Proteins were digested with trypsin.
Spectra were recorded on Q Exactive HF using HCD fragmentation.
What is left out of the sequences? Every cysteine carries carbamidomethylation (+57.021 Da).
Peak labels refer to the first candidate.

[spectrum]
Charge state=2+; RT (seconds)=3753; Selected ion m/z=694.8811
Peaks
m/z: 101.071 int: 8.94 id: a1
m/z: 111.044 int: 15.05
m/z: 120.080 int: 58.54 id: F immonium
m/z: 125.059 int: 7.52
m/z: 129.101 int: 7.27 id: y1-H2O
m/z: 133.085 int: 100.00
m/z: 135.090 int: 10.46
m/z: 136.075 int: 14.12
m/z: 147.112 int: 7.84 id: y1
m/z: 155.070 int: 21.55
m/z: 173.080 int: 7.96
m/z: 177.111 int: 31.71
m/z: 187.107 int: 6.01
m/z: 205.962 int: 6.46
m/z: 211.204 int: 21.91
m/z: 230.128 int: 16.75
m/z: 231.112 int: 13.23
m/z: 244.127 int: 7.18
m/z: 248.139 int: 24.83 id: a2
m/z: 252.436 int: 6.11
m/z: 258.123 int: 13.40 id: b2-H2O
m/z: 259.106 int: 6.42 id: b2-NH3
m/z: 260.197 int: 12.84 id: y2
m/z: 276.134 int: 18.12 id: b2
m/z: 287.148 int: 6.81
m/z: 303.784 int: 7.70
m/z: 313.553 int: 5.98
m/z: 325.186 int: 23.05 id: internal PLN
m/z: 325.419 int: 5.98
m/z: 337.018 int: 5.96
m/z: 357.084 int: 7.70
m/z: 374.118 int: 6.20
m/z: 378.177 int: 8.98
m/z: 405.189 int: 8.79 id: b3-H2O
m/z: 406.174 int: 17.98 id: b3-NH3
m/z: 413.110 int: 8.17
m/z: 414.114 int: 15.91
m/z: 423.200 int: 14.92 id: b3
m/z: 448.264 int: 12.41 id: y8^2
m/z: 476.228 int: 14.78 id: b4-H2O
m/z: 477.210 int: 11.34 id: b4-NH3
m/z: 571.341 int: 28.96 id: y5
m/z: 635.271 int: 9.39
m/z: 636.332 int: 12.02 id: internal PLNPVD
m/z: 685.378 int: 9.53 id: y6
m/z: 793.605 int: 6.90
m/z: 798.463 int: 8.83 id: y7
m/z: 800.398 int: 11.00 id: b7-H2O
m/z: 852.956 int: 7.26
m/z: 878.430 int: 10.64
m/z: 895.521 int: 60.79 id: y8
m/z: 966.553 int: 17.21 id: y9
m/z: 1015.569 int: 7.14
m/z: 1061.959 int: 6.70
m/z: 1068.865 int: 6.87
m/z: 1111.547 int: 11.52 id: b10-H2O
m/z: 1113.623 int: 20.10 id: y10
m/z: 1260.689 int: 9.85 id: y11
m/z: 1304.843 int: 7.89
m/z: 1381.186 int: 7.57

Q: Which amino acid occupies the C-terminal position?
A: K (lysine).

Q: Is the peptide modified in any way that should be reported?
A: No reportable modification.

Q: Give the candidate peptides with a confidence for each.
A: QFFAPLNPVDIK (secure, 99%)

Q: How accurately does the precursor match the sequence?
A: The mass error is -1.7 ppm, as the calculated m/z is 694.8823.